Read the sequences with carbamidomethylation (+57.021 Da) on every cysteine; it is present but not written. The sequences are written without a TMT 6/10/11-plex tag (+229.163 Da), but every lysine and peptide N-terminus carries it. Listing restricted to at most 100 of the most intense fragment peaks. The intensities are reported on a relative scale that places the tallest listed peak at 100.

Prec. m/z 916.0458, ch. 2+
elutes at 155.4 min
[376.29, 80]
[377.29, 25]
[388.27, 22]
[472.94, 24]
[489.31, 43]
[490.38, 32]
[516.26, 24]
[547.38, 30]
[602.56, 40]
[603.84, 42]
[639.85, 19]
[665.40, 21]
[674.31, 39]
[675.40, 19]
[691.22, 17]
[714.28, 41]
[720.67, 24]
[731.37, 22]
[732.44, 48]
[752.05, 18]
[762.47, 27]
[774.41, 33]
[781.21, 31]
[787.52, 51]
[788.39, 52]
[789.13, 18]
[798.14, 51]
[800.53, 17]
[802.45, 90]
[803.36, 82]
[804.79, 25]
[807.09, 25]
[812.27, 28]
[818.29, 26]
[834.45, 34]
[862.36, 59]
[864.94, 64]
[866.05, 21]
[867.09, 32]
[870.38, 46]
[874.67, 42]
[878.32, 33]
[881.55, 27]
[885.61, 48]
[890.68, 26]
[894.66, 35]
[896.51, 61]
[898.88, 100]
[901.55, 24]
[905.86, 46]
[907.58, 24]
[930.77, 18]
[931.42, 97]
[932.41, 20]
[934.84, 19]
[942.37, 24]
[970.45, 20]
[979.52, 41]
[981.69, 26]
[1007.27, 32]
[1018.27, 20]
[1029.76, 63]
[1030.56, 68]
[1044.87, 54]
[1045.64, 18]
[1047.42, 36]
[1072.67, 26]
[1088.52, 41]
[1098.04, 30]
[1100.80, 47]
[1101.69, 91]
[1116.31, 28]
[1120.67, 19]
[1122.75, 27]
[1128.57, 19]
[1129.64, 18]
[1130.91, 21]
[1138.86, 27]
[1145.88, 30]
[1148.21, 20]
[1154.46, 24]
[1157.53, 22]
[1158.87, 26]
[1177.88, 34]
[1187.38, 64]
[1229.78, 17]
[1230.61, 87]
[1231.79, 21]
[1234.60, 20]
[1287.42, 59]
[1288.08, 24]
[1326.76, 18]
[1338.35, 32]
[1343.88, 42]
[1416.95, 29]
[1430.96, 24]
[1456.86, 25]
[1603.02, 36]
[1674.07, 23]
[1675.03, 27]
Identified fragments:
m/z 376.29: y1
m/z 489.31: y2
m/z 602.56: y3
m/z 731.37: y4
m/z 802.45: y5
m/z 931.42: y6
m/z 1044.87: y7
m/z 1157.53: y8
m/z 674.31: b4
m/z 787.52: b5
m/z 1029.76: b7
m/z 1100.80: b8
m/z 1229.78: b9
m/z 388.27: a2
m/z 377.29: y1 13C
m/z 675.40: b4 13C
m/z 932.41: y6 13C
Interpretation: SVEELLEAELLK
Certainty: secure
PTMs: only the fixed ones; Chemical formula: C77[13C]8H145N15[15N]2O26; Mass error: +0.8 ppm; Backbone bonds with an ion: 8 of 11; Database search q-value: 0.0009; Species: Homo sapiens; Observed mass: 1830.077 Da; Order not fixed by the main ion series: S1-E4

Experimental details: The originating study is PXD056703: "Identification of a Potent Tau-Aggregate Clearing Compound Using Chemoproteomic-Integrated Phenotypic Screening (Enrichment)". Sample organism: Homo sapiens. Digested with trypsin. Data were collected with CID fragmentation on Orbitrap Fusion Lumos. MS2 resolution: low (0.5 m/z tolerance).